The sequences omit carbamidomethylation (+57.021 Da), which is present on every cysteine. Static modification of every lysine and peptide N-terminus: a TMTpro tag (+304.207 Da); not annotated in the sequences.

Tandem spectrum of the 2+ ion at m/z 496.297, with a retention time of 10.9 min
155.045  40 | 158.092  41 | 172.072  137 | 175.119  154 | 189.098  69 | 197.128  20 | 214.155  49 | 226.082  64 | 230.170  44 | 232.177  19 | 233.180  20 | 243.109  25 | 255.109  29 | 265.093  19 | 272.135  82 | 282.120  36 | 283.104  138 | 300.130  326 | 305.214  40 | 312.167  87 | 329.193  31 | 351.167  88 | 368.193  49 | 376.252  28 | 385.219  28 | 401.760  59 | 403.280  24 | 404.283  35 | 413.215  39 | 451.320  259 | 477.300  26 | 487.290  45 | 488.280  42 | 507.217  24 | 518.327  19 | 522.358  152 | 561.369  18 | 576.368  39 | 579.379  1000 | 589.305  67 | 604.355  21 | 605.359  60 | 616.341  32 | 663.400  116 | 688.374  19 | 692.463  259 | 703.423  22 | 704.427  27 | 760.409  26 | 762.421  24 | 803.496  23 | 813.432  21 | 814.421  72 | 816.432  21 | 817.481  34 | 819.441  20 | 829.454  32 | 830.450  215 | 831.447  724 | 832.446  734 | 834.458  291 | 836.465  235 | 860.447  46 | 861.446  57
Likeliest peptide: ATVSPGR (prob. 90%)
PTMs: only the fixed ones | Elemental formula: C36[13C]7H75N11[15N]2O13 | Calculated mass: 990.5783 Da | Protein match: Transmembrane protein 177 (Tmem177, Q8BPE4) | Location: 304-310 | Species: Mus musculus | Order not fixed by the main ion series: P5-G6
Annotation:
155.045  40 (?) | 158.092  41 (y1-NH3) | 172.072  137 (?) | 175.119  154 (y1) | 189.098  69 (?) | 197.128  20 (?) | 214.155  49 (?) | 226.082  64 (?) | 230.170  44 (?) | 232.177  19 (?) | 233.180  20 (?) | 243.109  25 (?) | 255.109  29 (?) | 265.093  19 (?) | 272.135  82 (?) | 282.120  36 (?) | 283.104  138 (?) | 300.130  326 (?) | 305.214  40 (whole tag) | 312.167  87 (y3-NH3) | 329.193  31 (y3) | 351.167  88 (?) | 368.193  49 (?) | 376.252  28 (b1) | 385.219  28 (?) | 401.760  59 (?) | 403.280  24 (?) | 404.283  35 (?) | 413.215  39 (?) | 451.320  259 (?) | 477.300  26 (b2) | 487.290  45 (prec-H2O^2) | 488.280  42 (?) | 507.217  24 (?) | 518.327  19 (?) | 522.358  152 (?) | 561.369  18 (?) | 576.368  39 (b3) | 579.379  1000 (?) | 589.305  67 (?) | 604.355  21 (?) | 605.359  60 (?) | 616.341  32 (y6) | 663.400  116 (b4) | 688.374  19 (?) | 692.463  259 (?) | 703.423  22 (?) | 704.427  27 (?) | 760.409  26 (?) | 762.421  24 (?) | 803.496  23 (?) | 813.432  21 (?) | 814.421  72 (?) | 816.432  21 (?) | 817.481  34 (b6) | 819.441  20 (?) | 829.454  32 (?) | 830.450  215 (?) | 831.447  724 (?) | 832.446  734 (?) | 834.458  291 (?) | 836.465  235 (?) | 860.447  46 (?) | 861.446  57 (?)

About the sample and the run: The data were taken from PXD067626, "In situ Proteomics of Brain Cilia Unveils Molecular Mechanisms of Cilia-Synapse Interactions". The sample comes from Mus musculus. Conditions of this sample: extract: streptavidin-enriched biotinylated proteins; fraction: fraction 6. The protease here was trypsin. Ions fragmented via HCD.